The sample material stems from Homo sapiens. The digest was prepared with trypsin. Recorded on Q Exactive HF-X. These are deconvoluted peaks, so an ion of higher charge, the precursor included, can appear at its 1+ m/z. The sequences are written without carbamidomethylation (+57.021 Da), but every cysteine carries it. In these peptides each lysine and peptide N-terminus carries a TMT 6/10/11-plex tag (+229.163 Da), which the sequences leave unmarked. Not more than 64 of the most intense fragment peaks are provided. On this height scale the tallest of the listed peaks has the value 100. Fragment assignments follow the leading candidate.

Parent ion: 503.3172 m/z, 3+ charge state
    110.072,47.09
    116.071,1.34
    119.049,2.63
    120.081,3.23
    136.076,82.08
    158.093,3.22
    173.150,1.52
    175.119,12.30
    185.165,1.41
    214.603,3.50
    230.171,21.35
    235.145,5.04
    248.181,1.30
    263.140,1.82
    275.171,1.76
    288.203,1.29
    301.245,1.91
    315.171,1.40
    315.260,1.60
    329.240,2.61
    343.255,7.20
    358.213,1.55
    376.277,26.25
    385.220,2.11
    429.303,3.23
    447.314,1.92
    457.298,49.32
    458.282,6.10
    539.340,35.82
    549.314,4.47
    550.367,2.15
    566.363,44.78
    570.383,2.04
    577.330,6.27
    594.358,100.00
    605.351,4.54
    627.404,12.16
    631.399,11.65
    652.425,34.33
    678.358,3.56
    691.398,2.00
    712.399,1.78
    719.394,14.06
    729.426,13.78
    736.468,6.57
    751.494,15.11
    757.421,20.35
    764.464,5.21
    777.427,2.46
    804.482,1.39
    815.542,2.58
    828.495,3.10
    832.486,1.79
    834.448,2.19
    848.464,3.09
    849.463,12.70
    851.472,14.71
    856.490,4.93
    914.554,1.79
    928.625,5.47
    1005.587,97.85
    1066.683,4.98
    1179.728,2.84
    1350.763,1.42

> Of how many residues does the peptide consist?
The peptide is 10 residues long.

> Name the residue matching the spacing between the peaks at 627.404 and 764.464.
Between the peaks lies a gap of 137.060, matching histidine (H), for which the residue mass is 137.059.

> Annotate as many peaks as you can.
| m/z | ion |
|---|---|
| 457.298 | b2 |
| 110.072 | immonium H |
| 376.277 | y1 |
| 230.171 | whole tag |
| 627.404 | b4 |
| 631.399 | y4 |
| 343.255 | b1 |
| 736.468 | a5 |
| 764.464 | b5 |
| 429.303 | a2 |
| 570.383 | b3 |
| 447.314 | y2 |
| 315.260 | a1 |

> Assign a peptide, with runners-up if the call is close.
LNIGHLPSAK (prob. 99%)

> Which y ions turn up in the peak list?
y1, y2 and y4.

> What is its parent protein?
ZZ-type zinc finger-containing protein 3 (ZZZ3, Q8IYH5), residues 461 to 470.